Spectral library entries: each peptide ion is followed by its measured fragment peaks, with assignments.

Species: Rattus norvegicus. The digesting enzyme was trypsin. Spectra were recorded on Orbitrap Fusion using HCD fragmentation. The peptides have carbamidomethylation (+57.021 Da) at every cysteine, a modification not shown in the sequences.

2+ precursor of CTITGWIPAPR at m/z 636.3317
110.0716 86
120.0808 307
129.1027 177
133.0431 124 a1
133.0611 98
136.0759 129
143.0813 144
143.1183 68
153.0661 70
155.0819 95
169.1331 57
171.0761 271
171.1132 66
175.1193 70 y1
189.0694 104
197.1290 55 internal-TI-18
201.1230 61
212.1033 72
215.1391 82 internal-TI
226.1198 105
231.0977 65
234.0910 271 a2
244.0749 331 b2-18
247.0743 107
255.1442 76 y2-17
262.0851 378 b2
268.1291 61
272.1730 99 y2
283.1415 61
290.1496 78
319.1406 117
357.1581 232 b3-18
375.1700 104 b3
387.2046 90
423.2317 65 y4-17
432.2239 118
440.1866 50
440.2611 774 y4
458.2191 53
462.7827 82
463.2878 117
463.7876 145
476.2150 52 b4
553.3498 260 y5
554.3458 68
604.2713 71
619.3225 104
620.2922 51
656.2964 57
700.4576 59
739.4229 220 y6
796.4449 626 y7
813.3780 51
861.4320 73
897.4930 999 y8
906.4415 73
924.5529 103
925.5669 138
926.5753 245
961.5053 54
1010.5747 452 y9
1063.5077 72
1111.6202 51 y10
1177.5587 55
Assignment confidence: 0.99